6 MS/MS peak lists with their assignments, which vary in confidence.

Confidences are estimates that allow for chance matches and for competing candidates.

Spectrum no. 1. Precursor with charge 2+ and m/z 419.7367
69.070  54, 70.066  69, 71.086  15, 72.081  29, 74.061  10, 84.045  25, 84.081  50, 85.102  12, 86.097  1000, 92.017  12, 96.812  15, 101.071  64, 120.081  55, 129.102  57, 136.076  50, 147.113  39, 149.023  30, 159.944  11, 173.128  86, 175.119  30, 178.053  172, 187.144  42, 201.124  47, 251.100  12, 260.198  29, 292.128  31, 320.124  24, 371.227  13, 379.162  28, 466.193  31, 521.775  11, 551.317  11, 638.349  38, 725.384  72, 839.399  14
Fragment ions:
147.113 → y1 +K
260.198 → y2 +L
551.317 → y4 +YQ
638.349 → y5 +S
725.384 → y6 +S
201.124 → b2 +IS
129.102 → y1-H2O
371.227 → y3-NH3
173.128 → a2
292.128 → int. YQ
379.162 → int. SYQ
466.193 → int. SSYQ
84.045 → imm Q-NH3
84.081 → imm K-NH3
86.097 → imm L/I
101.071 → imm Q
136.076 → imm Y
Best hit: ISSYQLK - 85%

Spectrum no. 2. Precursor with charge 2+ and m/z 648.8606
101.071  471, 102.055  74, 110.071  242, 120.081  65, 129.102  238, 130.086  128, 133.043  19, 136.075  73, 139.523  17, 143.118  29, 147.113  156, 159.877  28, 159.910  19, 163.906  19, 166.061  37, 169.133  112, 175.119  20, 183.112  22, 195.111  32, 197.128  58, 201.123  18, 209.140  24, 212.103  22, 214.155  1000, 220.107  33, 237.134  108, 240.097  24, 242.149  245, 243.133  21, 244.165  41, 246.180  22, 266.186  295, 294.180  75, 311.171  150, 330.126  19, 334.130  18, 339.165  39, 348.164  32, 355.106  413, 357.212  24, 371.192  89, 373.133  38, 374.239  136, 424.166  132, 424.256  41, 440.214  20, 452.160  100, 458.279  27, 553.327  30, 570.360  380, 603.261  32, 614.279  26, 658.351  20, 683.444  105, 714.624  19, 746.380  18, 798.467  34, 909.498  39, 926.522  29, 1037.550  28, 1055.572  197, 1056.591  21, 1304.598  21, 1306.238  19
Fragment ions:
147.113 → y1 +K
374.239 → y3 +NI
570.360 → y5 +PV
683.444 → y6 +L
798.467 → y7 +D
926.522 → y8 +Q
1055.572 → y9 +E
242.149 → b2 +(cam)-AL
371.192 → b3 +E
614.279 → b5 +QD
129.102 → y1-H2O
130.086 → y1-NH3
357.212 → y3-NH3
909.498 → y8-NH3
101.071 → a1
214.155 → a2
169.133 → int. PV-CO
197.128 → int. PV
243.133 → int. LE
311.171 → int. PVN
373.133 → int. EQD
424.256 → int. LPVN
102.055 → imm E
Best hit: (cam)-ALEQDLPVNIK - 70%

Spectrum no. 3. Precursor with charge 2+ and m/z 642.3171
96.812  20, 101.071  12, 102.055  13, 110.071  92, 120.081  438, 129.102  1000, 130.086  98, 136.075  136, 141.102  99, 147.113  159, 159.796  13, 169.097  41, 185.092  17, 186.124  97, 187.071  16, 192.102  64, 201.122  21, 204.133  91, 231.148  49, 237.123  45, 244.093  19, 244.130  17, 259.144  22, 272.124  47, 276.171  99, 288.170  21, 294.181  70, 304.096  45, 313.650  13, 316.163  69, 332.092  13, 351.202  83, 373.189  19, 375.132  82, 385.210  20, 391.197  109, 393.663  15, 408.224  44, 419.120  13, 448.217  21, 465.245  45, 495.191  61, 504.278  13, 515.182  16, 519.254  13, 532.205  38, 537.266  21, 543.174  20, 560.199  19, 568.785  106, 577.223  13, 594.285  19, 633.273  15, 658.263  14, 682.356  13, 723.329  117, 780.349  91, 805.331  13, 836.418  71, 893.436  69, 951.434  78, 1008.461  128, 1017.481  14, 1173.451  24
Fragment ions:
147.113 → y1 +K
294.181 → y2 +F
408.224 → y3 +N
537.266 → y4 +E
723.329 → y5 +E(cam)
780.349 → y6 +G
893.436 → y7 +L
1008.461 → y8 +D
568.785 → y9++ +K
276.171 → b2 +FK
391.197 → b3 +D
504.278 → b4 +L
129.102 → y1-H2O
130.086 → y1-NH3
519.254 → y4-H2O
259.144 → b2-NH3
373.189 → b3-H2O
577.223 → int. E(cam)ENF
102.055 → imm E
120.081 → imm F
Best hit: FKDLGE(cam)ENFK - 60%; or FKDLGEE(cam)NFK - 10%
Localization is not certain.

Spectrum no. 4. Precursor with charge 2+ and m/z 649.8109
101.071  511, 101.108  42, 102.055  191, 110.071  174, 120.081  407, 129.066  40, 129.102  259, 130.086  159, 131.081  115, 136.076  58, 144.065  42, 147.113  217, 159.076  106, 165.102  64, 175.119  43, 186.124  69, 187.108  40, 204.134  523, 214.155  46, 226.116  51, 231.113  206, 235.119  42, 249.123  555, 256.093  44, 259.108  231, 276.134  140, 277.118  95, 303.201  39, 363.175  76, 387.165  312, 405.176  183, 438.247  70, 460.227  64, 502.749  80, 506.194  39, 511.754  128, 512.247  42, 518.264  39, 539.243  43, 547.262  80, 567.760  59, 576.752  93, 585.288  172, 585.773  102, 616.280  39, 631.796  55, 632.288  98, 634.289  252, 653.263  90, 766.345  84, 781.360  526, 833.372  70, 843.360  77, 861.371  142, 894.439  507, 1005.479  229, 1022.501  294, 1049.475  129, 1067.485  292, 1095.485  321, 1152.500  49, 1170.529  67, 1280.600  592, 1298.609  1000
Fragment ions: nothing assigned
Best hit: none found

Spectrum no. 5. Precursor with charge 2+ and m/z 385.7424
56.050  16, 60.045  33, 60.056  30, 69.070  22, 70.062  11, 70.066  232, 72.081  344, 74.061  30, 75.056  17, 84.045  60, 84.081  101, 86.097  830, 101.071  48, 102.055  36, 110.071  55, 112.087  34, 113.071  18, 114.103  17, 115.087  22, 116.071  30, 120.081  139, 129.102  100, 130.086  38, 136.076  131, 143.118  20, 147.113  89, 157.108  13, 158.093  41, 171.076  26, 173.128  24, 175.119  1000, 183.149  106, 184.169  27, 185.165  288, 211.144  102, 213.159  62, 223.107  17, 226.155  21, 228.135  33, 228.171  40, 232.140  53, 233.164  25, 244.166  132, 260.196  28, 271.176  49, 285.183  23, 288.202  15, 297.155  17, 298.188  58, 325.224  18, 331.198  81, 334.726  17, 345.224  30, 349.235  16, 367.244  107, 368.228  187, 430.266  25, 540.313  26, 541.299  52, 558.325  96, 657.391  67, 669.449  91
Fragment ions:
147.113 → y1 +K
244.166 → y2 +P
331.198 → y3 +S
430.266 → y4 +V
558.325 → y5 +Q
657.391 → y6 +V
213.159 → b2 +IV
129.102 → y1-H2O
130.086 → y1-NH3
226.155 → y2-H2O
540.313 → y5-H2O
541.299 → y5-NH3
185.165 → a2
228.135 → int. VQ
60.045 → imm S
70.066 → imm P
72.081 → imm V
84.045 → imm Q-NH3
84.081 → imm K-NH3
86.097 → imm L/I
101.071 → imm Q
Best hit: IVQVSPK - 99%

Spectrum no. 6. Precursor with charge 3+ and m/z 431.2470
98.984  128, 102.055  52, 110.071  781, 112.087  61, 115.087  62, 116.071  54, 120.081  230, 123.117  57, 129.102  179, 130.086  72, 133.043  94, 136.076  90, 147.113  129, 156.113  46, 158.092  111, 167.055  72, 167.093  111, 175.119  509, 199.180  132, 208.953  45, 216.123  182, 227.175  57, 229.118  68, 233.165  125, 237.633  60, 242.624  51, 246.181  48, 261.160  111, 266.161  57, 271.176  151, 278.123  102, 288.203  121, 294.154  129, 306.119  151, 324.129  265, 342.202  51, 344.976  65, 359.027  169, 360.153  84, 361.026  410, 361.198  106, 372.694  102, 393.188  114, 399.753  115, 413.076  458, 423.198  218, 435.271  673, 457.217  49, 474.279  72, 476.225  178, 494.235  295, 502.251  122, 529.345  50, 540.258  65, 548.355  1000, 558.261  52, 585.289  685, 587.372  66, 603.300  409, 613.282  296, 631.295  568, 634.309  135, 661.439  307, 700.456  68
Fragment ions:
175.119 → y1 +R
288.203 → y2 +L
435.271 → y3 +F
548.355 → y4 +L
661.439 → y5 +L
399.753 → y6++ +H
324.129 → b2 +(cam)-EH
423.198 → b3 +V
494.235 → b4 +A
631.295 → b5 +H
372.694 → b6++ +L
158.092 → y1-NH3
271.176 → y2-NH3
306.119 → b2-H2O
476.225 → b4-H2O
613.282 → b5-H2O
603.300 → a5
199.180 → int. LL-CO
227.175 → int. LL
233.165 → int. LF-CO
261.160 → int. LF
102.055 → imm E
110.071 → imm H
112.087 → imm R-NH3
120.081 → imm F
Best hit: (cam)-EHVAHLLFLR - 35%; or EH(cam)VAHLLFLR - 35%; or E(cam)HVAHLLFLR - 5%
Localization is not certain.

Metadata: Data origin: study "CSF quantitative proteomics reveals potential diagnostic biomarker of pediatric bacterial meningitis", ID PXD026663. The sample originates from Homo sapiens. Proteolysis was carried out with trypsin. Run on Q Exactive. Fragments with a clear isotope pattern were recalculated as singly charged ions.